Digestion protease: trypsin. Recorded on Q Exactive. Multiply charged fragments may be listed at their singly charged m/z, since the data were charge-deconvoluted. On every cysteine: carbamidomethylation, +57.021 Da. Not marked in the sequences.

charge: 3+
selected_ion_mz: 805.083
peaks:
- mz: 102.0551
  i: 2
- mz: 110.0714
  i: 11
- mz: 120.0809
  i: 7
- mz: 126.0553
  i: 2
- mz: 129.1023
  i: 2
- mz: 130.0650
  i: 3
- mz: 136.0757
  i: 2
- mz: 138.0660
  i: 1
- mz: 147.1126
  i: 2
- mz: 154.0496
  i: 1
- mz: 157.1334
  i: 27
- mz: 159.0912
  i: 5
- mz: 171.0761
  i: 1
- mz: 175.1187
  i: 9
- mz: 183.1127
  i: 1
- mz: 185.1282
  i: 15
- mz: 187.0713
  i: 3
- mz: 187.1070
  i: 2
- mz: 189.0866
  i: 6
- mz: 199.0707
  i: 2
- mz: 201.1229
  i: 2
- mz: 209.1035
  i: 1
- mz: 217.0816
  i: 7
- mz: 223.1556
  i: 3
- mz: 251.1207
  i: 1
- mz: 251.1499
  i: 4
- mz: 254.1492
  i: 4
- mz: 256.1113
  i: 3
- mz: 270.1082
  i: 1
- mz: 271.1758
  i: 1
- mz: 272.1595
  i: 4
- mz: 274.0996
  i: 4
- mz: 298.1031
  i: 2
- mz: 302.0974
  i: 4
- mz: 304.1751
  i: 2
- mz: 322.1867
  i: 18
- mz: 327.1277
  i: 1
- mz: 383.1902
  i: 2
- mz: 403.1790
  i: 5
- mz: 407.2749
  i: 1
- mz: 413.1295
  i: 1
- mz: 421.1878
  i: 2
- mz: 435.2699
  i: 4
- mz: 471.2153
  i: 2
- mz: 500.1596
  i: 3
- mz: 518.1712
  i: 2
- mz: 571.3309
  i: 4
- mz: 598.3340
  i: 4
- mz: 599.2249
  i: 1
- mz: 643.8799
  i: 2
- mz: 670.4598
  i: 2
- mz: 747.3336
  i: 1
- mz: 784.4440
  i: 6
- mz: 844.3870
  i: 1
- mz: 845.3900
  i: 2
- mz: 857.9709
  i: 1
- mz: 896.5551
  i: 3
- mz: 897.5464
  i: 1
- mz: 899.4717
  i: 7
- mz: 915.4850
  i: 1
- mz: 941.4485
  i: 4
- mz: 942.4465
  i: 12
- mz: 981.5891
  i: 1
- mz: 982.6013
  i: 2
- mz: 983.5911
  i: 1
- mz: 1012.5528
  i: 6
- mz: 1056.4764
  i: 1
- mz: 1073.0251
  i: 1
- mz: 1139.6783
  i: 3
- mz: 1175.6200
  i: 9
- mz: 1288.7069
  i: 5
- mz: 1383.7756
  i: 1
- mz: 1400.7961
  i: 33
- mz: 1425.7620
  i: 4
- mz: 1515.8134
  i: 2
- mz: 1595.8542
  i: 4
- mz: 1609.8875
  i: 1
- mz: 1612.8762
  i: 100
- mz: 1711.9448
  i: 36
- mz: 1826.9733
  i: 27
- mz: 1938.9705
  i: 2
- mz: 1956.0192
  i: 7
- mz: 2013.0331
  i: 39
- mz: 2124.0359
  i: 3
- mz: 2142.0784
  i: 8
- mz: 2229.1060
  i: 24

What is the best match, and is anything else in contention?
ALSEGEDVPDNFSRPEVLAVLR (confidence 99%)

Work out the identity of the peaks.
y14 = 1612.8762, y18 = 2013.0331, y15 = 1711.9448, y12 = 1400.7961, y16 = 1826.9733, a2 = 157.1334, y20 = 2229.1060, b2 = 185.1282, y1 = 175.1187, y19 = 2142.0784, internal SE = 217.0816, Imm-F = 120.0809, y17 = 1956.0192, internal SE-CO = 189.0866, b3 = 272.1595, b3-H2O = 254.1492, y14-NH3 = 1595.8542, internal GED = 302.0974, y8 = 896.5551, internal EG = 187.0713, y10 = 1139.6783, internal SE-H2O = 199.0707, b4-H2O = 383.1902, y13 = 1515.8134, y17-NH3 = 1938.9705, y11++ = 643.8799, Imm-E = 102.0551, internal LS = 201.1229, y6 = 670.4598, internal PDN = 327.1277, y2-NH3 = 271.1758, internal LS-H2O = 183.1127, y12-NH3 = 1383.7756